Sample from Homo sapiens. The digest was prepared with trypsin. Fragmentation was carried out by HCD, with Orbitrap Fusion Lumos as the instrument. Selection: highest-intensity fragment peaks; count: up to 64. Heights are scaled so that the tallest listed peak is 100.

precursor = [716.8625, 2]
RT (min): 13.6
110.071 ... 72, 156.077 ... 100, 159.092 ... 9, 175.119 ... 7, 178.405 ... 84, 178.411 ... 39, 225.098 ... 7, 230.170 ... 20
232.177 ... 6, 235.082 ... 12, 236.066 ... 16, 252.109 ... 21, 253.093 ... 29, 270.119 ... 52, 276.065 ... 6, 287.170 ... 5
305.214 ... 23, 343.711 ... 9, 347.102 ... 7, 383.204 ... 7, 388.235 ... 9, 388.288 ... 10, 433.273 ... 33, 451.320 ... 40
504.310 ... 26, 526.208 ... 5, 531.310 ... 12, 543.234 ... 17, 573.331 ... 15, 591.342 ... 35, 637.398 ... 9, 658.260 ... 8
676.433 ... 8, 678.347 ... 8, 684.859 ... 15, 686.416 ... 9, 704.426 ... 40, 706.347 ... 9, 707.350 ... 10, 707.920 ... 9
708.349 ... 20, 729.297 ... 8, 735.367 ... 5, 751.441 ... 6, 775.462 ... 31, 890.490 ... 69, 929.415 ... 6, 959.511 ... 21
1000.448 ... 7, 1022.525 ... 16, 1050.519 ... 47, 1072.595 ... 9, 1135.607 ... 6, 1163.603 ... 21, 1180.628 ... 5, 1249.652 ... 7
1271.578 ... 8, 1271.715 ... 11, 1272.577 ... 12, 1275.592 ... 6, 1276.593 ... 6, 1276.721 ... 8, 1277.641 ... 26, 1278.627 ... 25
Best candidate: [TMTpro]-QASLADC[Carbamidomethyl]LNH, firm, 99%
Formula: C53[13C]7H98N16[15N]2O20S; Mass error: +0.2 ppm; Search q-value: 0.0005; Source protein: Exportin-T (XPOT, O43592); Taxon: Homo sapiens; Neutral mass: 1431.710 Da; Cleavage: one end was not made by the enzyme; Residues whose order the peaks leave open: none
Ion assignments: y1 (156.077) | imm H (110.071) | b6 (890.490) | y2 (270.119) | b7 (1050.519) | b4 (704.426) | b3 (591.342) | b1 (433.273) | b5 (775.462) | y2-NH3 (253.093) | b2 (504.310) | b9 (1277.641) | cleaved tag (305.214) | y2-H2O (252.109) | b8 (1163.603) | prec-NH3^2+ (708.349) | y4 (543.234) | a7 (1022.525) | b3-H2O (573.331) | b4-H2O (686.416) | y6 (729.297) | a4 (676.433) | y5 (658.260) | y9 (1000.448) | y3 (383.204) | a9 (1249.652) | internal-ADC[Carbamidomethyl] (347.102) | y8 (929.415) | internal-DC[Carbamidomethyl] (276.065) | a8 (1135.607) | y4-NH3 (526.208)